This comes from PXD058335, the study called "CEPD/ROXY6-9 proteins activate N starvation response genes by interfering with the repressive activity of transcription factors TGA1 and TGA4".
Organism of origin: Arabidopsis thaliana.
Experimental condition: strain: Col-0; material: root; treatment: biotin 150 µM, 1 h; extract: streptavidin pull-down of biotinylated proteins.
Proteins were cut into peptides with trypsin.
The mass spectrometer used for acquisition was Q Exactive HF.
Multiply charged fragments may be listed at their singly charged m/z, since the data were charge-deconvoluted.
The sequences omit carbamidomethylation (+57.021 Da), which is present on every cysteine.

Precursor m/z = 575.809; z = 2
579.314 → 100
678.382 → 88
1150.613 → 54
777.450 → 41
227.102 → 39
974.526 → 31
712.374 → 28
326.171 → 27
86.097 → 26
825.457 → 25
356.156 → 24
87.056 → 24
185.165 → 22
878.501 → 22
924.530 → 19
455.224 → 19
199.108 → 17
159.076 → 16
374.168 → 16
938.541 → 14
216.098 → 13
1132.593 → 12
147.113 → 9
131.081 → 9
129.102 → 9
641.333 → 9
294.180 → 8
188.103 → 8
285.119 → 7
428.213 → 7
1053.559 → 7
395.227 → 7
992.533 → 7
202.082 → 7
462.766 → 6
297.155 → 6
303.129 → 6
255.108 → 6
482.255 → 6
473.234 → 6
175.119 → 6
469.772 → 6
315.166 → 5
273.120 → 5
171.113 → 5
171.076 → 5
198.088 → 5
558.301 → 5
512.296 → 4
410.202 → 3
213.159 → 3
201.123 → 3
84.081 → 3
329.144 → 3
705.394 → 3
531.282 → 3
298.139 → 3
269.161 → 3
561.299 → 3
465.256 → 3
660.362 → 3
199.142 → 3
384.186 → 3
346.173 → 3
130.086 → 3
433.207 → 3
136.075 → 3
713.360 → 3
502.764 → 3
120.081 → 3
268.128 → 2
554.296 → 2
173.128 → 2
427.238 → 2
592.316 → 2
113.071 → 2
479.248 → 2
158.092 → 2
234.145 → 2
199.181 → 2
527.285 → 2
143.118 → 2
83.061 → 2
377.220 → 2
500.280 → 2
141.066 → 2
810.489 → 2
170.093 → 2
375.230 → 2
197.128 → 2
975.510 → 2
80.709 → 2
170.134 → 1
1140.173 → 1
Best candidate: ASNTVVPSTFK, confident, 99%
Share of listed intensity explained: 63% | Backbone bonds with an ion: 9 of 10
Explained peaks:
84.081 immonium K-NH3
87.056 immonium N
120.081 immonium F
129.102 y1-H2O
130.086 y1-NH3
131.081 a2
141.066 b2-H2O
147.113 y1
159.076 b2
173.128 internal TV-CO
188.103 internal NT-CO
197.128 internal VP
198.088 internal NT-H2O
199.142 internal VV
201.123 internal TV
202.082 internal SN
216.098 internal NT
255.108 b3-H2O
273.120 b3
285.119 internal SNT-H2O
294.180 y2
297.155 internal NTV-H2O
303.129 internal SNT
315.166 internal NTV
346.173 a4
356.156 b4-H2O
374.168 b4
377.220 y3-H2O
395.227 y3
433.207 internal PSTF
455.224 b5-H2O
473.234 b5
482.255 y4
531.282 y10-H2O++
554.296 b6-H2O
561.299 y5-H2O
579.314 y5
660.362 y6-H2O
678.382 y6
777.450 y7
878.501 y8
974.526 y9-H2O
975.510 y9-NH3
992.533 y9
1150.613 precursor